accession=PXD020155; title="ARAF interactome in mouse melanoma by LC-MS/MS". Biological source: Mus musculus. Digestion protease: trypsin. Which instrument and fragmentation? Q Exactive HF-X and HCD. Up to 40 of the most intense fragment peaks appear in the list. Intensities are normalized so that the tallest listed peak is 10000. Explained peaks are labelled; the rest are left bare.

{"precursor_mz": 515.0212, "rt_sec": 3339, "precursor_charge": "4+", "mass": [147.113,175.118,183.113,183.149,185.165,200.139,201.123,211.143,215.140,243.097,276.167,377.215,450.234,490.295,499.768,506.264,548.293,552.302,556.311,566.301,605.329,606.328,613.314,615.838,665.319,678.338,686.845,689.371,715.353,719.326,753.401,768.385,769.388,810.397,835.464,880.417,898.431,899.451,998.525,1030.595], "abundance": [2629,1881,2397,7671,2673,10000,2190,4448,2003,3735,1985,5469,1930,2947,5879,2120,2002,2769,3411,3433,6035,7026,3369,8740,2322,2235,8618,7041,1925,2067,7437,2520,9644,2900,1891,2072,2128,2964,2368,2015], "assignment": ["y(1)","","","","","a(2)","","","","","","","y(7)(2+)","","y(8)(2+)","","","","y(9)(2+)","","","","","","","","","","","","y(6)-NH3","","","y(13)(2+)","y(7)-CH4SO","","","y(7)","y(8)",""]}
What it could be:
1. NLPIYSEEIVEM(ox)YKGKK: 90%
PTMs: oxidation on M12 | Formula: C93H149N21O29S | Error: +0.3 ppm | Share of listed intensity explained: 26% | Bonds covered: 5 of 16 | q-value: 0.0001 | From protein: Myosin-9 (Myh9, Q8VDD5) | Position in protein: 126-142 | Organism: Mus musculus | Order not fixed by the main ion series: N1-I4, Y5-E8, E11-K16